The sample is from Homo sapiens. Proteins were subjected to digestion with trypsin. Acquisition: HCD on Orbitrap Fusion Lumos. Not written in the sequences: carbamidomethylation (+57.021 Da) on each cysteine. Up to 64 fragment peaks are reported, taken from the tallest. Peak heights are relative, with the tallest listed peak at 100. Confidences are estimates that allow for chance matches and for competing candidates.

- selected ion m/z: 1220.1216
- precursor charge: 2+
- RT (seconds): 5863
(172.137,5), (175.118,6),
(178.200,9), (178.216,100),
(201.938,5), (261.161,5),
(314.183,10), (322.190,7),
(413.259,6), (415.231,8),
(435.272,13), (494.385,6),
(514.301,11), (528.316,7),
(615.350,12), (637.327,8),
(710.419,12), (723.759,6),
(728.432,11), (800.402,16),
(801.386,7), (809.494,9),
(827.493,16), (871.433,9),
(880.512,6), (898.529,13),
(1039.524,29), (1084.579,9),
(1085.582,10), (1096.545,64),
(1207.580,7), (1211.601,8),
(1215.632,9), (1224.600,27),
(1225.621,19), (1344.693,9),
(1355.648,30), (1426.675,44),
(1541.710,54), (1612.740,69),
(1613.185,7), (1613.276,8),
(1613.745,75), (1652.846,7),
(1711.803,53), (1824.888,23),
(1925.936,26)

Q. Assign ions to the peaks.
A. 1613.745 -> y15+ iso1; 1612.740 -> y15+; 1096.545 -> y10+; 1541.710 -> y14+; 1711.803 -> y16+; 1426.675 -> y13+; 1355.648 -> y12+; 1039.524 -> y9+; 1224.600 -> y11+; 1925.936 -> y18+; 1824.888 -> y17+; 800.402 -> y6+; 827.493 -> b7+; 898.529 -> b8+; 435.272 -> y3+; 710.419 -> b6-H2O+; 615.350 -> b5+; 728.432 -> b6+; 514.301 -> b4+; 314.183 -> AK[GG] internal; 1085.582 -> b10+ iso1; 1215.632 -> b11+; 1084.579 -> b10+; 809.494 -> b7-H2O+; 871.433 -> y7+; 637.327 -> y5+; 1211.601 -> precursor-NH3++; 415.231 -> AK[GG]T internal; 528.316 -> LAK[GG]T internal; 322.190 -> y2+; 1207.580 -> y11-NH3+; 175.118 -> y1+; 880.512 -> b8-H2O+; 261.161 -> LF internal

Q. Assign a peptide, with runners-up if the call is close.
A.
1. SLAK[GG]TIVADAMQGPAAYSDLFR (prob. 99%)

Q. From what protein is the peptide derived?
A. E3 ubiquitin-protein ligase RNF213 (RNF213, Q63HN8), residues 2776 to 2797.

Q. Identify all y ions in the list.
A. y1, y2, y3, y5, y6, y7, y9, y10, y11, y12, y13, y14, y15, y16, y17 and y18.

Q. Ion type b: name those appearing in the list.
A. b4, b5, b6, b7, b8, b10 and b11.

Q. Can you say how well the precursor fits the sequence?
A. The expected m/z is 1220.1205, making the error +0.9 ppm.